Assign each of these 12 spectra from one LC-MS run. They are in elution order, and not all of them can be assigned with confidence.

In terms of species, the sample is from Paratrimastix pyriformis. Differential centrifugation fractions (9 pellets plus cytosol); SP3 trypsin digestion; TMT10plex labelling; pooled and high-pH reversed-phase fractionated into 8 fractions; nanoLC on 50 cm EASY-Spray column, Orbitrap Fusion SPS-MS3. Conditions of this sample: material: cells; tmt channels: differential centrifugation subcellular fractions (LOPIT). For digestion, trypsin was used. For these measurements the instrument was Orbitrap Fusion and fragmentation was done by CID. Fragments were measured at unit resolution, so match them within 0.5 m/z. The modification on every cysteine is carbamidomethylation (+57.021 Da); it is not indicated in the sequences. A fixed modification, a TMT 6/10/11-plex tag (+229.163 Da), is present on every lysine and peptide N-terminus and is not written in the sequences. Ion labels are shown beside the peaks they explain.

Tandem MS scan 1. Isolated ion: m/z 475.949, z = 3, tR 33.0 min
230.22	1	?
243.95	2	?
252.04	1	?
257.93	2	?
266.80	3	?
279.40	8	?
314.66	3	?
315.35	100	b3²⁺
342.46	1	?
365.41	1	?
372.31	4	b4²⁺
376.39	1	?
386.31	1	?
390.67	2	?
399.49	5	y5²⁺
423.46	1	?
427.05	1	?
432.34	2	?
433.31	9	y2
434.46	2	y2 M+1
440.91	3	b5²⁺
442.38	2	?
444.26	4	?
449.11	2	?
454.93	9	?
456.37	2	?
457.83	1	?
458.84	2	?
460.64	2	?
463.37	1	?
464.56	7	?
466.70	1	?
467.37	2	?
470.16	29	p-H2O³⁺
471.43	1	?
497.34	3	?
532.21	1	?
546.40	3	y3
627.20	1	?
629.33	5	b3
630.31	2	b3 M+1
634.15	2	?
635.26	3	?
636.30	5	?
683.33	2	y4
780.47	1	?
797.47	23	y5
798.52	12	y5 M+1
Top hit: RQN[Deamidated]NHIGK
P(correct): 0.80
Not ruled out: RQ[Deamidated]NNHIGK (prob. 0.10); RQNN[Deamidated]HIGK (prob. 0.05)
The peaks do not settle the modification site.
Source protein: 60S ribosomal protein L11 (PAPYR_9402, A0ABQ8UFL0)
Protein positions: 186-193
Measured neutral mass: 1424.825 Da

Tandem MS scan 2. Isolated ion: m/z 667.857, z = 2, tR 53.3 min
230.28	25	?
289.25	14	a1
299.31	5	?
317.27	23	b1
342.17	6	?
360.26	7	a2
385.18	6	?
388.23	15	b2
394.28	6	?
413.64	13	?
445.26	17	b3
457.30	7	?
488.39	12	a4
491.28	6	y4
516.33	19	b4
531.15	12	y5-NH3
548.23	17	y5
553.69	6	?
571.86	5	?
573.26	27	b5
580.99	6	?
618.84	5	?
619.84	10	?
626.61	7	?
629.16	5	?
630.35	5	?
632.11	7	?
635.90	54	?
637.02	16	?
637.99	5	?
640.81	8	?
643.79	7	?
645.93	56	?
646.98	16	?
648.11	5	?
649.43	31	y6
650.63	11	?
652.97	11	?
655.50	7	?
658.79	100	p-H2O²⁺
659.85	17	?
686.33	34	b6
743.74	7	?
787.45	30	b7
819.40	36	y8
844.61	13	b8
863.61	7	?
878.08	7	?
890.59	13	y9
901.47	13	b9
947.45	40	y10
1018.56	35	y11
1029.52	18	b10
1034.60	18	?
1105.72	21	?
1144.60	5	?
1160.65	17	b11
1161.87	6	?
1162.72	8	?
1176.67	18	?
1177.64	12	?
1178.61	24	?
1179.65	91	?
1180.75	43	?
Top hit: SAGAGLTGGQMR
P(correct): 0.99
Calculated mass: 1333.6975 Da
Source protein: Dynein heavy chain, cytoplasmic (PAPYR_1884, A0ABQ8UVI2)
Protein positions: 4294-4305
Measured neutral mass: 1333.699 Da
Order not shown by the fragments: none

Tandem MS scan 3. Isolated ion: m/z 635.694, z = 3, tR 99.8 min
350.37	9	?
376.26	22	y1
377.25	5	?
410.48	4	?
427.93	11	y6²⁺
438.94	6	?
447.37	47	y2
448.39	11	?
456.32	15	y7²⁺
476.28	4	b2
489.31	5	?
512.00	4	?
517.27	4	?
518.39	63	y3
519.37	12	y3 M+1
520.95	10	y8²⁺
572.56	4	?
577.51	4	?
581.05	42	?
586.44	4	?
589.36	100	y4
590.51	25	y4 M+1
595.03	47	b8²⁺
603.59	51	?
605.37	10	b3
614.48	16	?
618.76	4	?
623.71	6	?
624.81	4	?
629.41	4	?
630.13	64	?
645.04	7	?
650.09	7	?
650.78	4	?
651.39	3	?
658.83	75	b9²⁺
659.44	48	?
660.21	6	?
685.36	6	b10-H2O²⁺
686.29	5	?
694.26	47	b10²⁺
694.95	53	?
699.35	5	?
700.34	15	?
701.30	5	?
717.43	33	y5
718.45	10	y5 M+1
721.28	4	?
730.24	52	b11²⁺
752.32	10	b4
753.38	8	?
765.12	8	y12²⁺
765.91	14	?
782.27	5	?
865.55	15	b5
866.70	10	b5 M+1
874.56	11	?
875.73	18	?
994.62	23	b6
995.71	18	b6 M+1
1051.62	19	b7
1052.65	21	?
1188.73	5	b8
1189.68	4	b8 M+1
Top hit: FVEFIQ[Deamidated]GHQAAAK
P(correct): 0.99
Calculated mass: 1904.0562 Da
Source protein: NADPH-dependent oxidoreductase (PAPYR_896, A0ABQ8UXJ1)
Protein positions: 188-200
Measured neutral mass: 1904.060 Da
Order not shown by the fragments: none

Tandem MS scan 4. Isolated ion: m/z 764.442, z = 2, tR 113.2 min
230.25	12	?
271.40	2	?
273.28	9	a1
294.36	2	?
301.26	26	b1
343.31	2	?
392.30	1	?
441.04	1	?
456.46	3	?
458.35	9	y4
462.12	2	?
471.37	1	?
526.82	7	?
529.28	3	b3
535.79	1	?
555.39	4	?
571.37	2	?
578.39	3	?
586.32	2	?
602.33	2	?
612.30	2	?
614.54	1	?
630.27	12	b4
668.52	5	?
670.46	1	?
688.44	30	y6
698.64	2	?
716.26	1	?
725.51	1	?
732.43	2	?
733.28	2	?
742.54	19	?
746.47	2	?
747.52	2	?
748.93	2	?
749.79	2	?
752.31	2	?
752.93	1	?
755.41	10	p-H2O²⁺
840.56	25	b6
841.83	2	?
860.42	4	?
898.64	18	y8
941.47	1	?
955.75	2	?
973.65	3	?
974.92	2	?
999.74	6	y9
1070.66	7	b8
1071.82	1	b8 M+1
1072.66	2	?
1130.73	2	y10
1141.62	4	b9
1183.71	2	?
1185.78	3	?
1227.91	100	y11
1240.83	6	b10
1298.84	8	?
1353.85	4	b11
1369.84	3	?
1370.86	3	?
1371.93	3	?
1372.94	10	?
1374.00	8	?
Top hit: APMTPLTQ[Deamidated]AVLR
P(correct): 0.98
Calculated mass: 1526.8693 Da
Source protein: Ribosome production factor 1 (PAPYR_6219, A0ABQ8UI52)
Protein positions: 914-925
Measured neutral mass: 1526.869 Da
Order not shown by the fragments: P5-L6, T7-Q8

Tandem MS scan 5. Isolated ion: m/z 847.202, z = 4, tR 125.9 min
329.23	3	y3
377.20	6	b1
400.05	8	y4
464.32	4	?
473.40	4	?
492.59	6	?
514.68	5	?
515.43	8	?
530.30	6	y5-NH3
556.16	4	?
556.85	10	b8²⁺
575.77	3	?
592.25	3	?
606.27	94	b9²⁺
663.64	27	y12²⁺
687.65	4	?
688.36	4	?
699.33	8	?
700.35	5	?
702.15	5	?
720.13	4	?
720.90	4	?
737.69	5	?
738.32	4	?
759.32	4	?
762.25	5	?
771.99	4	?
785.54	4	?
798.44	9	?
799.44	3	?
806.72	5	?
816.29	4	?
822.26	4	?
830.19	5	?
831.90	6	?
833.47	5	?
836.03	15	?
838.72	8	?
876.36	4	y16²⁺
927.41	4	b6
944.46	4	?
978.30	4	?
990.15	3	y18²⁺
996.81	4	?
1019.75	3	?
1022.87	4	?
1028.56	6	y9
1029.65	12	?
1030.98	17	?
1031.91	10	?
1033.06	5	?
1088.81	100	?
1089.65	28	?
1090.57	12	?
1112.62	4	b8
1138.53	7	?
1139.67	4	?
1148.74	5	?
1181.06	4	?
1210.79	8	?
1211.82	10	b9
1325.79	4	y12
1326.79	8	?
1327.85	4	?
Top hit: FPPQ[Deamidated]VQGQVPVVQGQQLPAEPQQQFAGPR
P(correct): 0.45
Not ruled out: FPPQVQ[Deamidated]GQVPVVQGQQLPAEPQQQFAGPR (prob. 0.40); none of these (prob. 0.15)
The peaks do not settle the modification site.
Source protein: Single-stranded TG1-3 DNA-binding protein (PAPYR_3937, A0ABQ8UKZ5)
Protein positions: 106-134
Measured neutral mass: 3384.779 Da

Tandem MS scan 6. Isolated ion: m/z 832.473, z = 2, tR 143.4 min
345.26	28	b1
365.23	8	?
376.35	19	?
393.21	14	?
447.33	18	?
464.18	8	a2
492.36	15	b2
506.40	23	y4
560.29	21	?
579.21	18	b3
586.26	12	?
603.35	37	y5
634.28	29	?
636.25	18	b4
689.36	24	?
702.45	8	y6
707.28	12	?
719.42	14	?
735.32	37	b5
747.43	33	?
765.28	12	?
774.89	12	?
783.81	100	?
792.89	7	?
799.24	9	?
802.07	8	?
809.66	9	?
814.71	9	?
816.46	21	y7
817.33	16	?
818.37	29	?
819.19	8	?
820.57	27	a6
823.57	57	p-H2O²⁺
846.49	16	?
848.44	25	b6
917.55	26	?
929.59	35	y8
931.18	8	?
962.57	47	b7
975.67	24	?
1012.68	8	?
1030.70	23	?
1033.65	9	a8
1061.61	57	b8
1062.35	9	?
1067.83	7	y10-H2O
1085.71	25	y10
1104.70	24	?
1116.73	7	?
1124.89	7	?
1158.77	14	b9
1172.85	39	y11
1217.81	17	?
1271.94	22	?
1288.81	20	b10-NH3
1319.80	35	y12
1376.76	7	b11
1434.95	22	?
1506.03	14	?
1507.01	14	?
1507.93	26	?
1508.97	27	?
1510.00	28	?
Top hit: DFSGVINVPFALR
P(correct): 0.99
Calculated mass: 1662.9296 Da
Source protein: Glutathione synthetase (PAPYR_1875, A0ABQ8URH2)
Protein positions: 22-34
Measured neutral mass: 1662.931 Da
Order not shown by the fragments: F10-A11, L12-R13

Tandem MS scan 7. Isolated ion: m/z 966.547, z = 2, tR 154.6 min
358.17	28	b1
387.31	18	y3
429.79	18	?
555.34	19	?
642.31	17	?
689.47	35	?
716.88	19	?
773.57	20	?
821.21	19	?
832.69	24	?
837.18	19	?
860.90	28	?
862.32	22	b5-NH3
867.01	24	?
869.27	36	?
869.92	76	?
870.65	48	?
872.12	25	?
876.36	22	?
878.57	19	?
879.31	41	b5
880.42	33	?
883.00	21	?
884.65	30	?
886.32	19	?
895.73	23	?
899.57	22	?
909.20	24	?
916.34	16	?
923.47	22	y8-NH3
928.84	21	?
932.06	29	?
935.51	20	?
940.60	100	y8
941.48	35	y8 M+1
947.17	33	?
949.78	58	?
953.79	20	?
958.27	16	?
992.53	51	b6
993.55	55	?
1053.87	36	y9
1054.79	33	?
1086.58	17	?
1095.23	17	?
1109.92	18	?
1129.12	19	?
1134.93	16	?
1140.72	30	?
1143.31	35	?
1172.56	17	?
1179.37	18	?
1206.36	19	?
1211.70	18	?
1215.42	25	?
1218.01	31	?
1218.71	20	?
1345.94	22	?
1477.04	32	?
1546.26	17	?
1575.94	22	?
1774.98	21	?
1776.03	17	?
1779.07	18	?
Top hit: QVMQYIPVIEDIVR
P(correct): 0.45
Not ruled out: none of these (prob. 0.55)
Measured neutral mass: 1931.079 Da

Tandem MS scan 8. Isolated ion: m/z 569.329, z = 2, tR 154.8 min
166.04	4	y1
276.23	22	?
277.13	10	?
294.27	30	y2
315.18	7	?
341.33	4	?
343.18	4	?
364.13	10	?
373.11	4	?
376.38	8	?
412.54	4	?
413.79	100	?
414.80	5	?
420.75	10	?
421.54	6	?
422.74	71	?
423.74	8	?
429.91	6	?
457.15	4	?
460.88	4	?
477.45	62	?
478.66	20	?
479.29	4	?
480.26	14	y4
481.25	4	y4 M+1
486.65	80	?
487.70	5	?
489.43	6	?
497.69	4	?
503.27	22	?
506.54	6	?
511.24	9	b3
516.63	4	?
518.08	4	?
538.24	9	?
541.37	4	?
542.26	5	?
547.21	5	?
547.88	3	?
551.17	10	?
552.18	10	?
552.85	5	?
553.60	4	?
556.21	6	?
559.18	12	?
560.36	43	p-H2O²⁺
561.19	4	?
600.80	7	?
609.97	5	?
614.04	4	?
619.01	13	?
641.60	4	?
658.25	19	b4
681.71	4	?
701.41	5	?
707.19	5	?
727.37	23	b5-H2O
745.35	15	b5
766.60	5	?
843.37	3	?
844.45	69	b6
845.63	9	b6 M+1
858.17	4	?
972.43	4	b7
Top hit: APLFSVQF
P(correct): 0.98
Calculated mass: 1136.6433 Da
Source protein: Linear gramicidin synthase subunit C (PAPYR_2616, A0ABQ8UQN4)
Protein positions: 5351-5358
Measured neutral mass: 1136.643 Da
Specificity: one end was not made by the enzyme
Order not shown by the fragments: A1-L3

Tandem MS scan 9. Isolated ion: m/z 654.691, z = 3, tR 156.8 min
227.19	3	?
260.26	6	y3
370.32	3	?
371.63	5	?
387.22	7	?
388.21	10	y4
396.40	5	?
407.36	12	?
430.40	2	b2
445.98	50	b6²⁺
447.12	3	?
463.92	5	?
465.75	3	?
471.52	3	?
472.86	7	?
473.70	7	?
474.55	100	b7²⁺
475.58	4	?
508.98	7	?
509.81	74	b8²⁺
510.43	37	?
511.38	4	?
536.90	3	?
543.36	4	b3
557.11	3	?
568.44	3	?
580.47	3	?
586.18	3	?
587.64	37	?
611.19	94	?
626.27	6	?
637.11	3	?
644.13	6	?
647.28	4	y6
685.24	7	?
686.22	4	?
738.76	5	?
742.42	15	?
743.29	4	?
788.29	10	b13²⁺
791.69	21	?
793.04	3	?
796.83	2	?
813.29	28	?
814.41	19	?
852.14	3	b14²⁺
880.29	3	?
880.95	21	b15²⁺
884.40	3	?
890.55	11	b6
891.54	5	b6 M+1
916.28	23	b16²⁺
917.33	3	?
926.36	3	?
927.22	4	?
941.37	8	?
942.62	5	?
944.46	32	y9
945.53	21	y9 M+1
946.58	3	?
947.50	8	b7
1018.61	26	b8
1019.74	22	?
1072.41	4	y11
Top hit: TVLTFVGAPEACVQGAL
P(correct): 0.90
Calculated mass: 1961.0495 Da
Source protein: Formimidoyltransferase-cyclodeaminase (PAPYR_10839, A0ABQ8U6W1)
Protein positions: 47-63
Measured neutral mass: 1961.051 Da
Specificity: one end was not made by the enzyme
Order not shown by the fragments: T1-V2, T4-V6, P9-A11, C12-V13

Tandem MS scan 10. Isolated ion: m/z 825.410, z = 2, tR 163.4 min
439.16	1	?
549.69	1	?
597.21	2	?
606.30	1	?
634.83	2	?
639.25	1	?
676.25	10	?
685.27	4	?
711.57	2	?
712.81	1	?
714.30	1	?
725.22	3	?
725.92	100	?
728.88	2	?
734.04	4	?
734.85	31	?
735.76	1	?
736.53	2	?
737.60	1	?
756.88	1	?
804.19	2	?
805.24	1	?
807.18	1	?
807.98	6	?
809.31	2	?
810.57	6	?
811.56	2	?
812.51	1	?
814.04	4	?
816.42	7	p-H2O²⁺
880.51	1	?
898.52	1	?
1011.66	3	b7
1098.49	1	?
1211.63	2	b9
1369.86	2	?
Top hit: DLGMYAMSLGTVY
P(correct): 0.90
Calculated mass: 1648.8044 Da
Source protein: Pyruvate:ferredoxin oxidoreductase (PAPYR_12211, A0ABQ8U3W5)
Protein positions: 1752-1764
Measured neutral mass: 1648.805 Da
Specificity: one end was not made by the enzyme
Order not shown by the fragments: D1-M7, S8-L9, G10-Y13

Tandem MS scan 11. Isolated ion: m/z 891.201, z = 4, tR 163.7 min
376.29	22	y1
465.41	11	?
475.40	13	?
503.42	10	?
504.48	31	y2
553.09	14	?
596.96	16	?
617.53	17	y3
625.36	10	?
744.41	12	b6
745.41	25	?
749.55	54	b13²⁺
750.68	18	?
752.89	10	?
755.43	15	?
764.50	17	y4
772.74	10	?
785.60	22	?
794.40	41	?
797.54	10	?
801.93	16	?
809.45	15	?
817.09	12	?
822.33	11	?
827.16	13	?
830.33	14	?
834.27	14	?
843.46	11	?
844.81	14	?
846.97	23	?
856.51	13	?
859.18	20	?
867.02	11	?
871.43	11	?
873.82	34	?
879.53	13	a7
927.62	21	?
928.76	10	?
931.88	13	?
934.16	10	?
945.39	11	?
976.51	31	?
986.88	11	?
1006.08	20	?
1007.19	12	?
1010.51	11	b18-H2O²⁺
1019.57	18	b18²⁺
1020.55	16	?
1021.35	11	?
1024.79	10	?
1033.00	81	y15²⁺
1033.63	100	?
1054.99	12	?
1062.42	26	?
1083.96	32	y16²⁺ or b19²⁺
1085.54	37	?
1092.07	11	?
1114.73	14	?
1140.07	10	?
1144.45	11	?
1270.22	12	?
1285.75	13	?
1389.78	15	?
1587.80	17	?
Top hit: AAPAGFYDTSGETPITNDQEFLN[Deamidated]QFLQK
P(correct): 0.35
Not ruled out: AAPAGFYDTSGETPITNDQEFLNQ[Deamidated]FLQK (prob. 0.25); AAPAGFYDTSGETPITNDQ[Deamidated]EFLNQFLQK (prob. 0.15); AAPAGFYDTSGETPITN[Deamidated]DQEFLNQFLQK (prob. 0.10); none of these (prob. 0.15)
The peaks do not settle the modification site.
Source protein: Pre-mRNA-splicing factor cef-1 (PAPYR_7033, A0ABQ8UDV5)
Protein positions: 197-224
Measured neutral mass: 3560.775 Da

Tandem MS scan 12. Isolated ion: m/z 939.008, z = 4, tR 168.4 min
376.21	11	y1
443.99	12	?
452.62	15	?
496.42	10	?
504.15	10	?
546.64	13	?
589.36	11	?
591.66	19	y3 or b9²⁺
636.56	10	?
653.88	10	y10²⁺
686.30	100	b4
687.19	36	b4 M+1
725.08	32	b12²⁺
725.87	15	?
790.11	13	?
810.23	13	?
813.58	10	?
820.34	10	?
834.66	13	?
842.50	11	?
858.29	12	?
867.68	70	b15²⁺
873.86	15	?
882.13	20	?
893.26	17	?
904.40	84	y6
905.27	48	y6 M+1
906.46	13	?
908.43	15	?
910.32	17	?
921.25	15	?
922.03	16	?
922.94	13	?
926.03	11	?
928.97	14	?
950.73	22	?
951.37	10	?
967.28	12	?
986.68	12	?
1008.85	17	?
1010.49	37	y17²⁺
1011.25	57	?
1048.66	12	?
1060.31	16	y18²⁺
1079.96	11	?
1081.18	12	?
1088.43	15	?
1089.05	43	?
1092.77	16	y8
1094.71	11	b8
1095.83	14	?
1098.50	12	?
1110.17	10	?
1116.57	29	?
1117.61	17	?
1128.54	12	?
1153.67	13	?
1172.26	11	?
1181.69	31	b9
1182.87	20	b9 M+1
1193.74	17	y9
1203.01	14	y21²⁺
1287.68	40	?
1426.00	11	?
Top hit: FPLVPPTLSPAVEGVPEVGETTITGMPTN[Deamidated]SQK
P(correct): 0.80
Not ruled out: FPLVPPTLSPAVEGVPEVGETTITGMPTNSQ[Deamidated]K (prob. 0.05); none of these (prob. 0.15)
The peaks do not settle the modification site.
Source protein: Ribosome biogenesis protein YTM1 (PAPYR_5382, A0ABQ8UKU6)
Protein positions: 436-467
Measured neutral mass: 3752.003 Da